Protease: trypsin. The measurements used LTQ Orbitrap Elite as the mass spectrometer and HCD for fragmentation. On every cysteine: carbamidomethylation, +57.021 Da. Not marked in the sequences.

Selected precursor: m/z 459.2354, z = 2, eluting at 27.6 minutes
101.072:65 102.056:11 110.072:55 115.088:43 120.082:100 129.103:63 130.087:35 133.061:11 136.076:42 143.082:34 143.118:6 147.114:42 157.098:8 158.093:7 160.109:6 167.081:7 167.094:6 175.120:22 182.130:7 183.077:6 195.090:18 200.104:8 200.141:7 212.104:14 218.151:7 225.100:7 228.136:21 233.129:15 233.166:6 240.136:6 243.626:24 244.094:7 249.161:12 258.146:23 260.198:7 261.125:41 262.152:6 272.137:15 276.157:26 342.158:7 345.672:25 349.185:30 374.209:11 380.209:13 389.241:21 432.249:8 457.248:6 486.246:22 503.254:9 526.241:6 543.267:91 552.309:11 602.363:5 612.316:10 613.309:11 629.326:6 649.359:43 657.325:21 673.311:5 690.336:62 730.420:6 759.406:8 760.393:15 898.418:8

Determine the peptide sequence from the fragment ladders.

Precursor: m/z 459.2354; charge: 2+; neutral mass: 916.456 Da.

y series (read from the C-terminus; start 19.018, water plus a proton):
y1 175.120: +156.102 = R
y2 262.152: +87.032 = S
y3 349.185: +87.033 = S
y4 486.246: +137.061 = H
y5 543.267: +57.021 = G
y6 690.336: +147.069 = F
From: last y ion; to: whole peptide (MH+); difference: 227.13 = a mass that would fit A + R, or L/I + N, or Q + V

That gives <gap 227.13>FGHSSR; these steps do not settle the rest.

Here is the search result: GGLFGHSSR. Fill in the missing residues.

GGL accounts for the 227.13 gap (calc. 227.127).
The peptide's calculated mass is 916.452 Da.

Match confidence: 99%
Fragment matches: 110.072 imm. H | 120.082 imm. F | 158.093 y1-NH3 | 175.120 y1 | 200.141 a3 | 228.136 b3 | 243.626 y4^2 | 262.152 y2 | 272.137 y5^2 | 342.158 internal FGH | 345.672 y6^2 | 349.185 y3 | 486.246 y4 | 526.241 y5-NH3 | 543.267 y5 | 673.311 y6-NH3 | 690.336 y6